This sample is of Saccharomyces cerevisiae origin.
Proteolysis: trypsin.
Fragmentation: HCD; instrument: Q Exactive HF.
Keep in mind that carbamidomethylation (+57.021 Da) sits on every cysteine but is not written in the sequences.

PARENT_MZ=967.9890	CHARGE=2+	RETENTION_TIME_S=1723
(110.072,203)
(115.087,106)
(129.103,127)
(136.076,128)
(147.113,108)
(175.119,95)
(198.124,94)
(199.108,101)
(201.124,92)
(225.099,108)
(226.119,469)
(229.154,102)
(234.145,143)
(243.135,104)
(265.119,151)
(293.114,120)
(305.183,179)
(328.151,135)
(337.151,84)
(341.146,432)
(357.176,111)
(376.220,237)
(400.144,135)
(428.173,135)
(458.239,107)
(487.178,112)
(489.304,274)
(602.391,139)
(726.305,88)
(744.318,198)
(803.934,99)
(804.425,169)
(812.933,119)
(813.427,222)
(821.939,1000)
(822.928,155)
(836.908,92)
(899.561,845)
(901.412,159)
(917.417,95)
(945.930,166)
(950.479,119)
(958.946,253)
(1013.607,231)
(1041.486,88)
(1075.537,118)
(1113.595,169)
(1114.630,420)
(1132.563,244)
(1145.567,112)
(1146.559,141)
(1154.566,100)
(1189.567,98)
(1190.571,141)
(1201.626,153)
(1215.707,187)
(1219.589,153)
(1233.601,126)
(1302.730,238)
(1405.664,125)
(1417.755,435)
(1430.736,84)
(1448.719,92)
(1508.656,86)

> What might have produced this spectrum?
YEPQDSTTNPSLILAASK
Est. probability: 99%

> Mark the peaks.
y1-H2O = 129.103, imm. Y = 136.076, y1 = 147.113, int(PQ-CO) = 198.124, int(SL) = 201.124, int(PQ) = 226.119, y2 = 234.145, a2 = 265.119, b2 = 293.114, y3 = 305.183, int(PQD) = 341.146, y4 = 376.220, y5 = 489.304, y6 = 602.391, y16-H2O++ = 812.933, y16-NH3++ = 813.427, y16++ = 821.939, y9 = 899.561, y10 = 1013.607, y12 = 1215.707, y13 = 1302.730, y14 = 1417.755

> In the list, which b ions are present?
b2.

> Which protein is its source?
Transaldolase NQM1 (NQM1, P53228), residues 39 to 56.

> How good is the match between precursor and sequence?
The theoretical m/z is 967.9889, which gives an error of +0.1 ppm.

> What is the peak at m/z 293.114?
The m/z 293.114 peak is b2, meaning the first 2 residues (YE), charge 1+.